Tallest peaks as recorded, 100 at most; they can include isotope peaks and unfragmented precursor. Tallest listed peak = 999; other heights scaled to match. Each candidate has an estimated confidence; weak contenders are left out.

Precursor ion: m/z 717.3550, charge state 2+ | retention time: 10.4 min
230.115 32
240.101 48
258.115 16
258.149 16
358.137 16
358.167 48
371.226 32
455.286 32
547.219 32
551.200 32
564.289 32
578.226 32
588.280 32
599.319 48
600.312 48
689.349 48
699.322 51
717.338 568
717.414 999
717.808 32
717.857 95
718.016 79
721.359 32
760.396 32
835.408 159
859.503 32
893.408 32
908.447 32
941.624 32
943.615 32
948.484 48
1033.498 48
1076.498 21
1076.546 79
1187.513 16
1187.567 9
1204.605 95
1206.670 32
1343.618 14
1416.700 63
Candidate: TQQQLNNEVTMK
Reliability: 90%
Molecular formula: C58H100N18O22S
Calculated monoisotopic mass: 1432.6980 Da
Bonds covered: 5 of 11
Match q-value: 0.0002
Neutral mass: 1432.695 Da
Residues the ladder does not order: T1-Q2, N7-K12
What each peak is: y6 721.359, y7 835.408, y8 948.484, y9 1076.546, y10 1204.605, b2 230.115, b5 599.319, internal NNE 358.137

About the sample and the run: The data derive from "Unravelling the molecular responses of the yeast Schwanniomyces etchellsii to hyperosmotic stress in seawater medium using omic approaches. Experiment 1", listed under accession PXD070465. The sample: organism: Schwanniomyces etchellsii; strain: CECT 11406; material: yeast cells. Proteins were cut into peptides with trypsin. For these measurements the instrument was TripleTOF 6600+.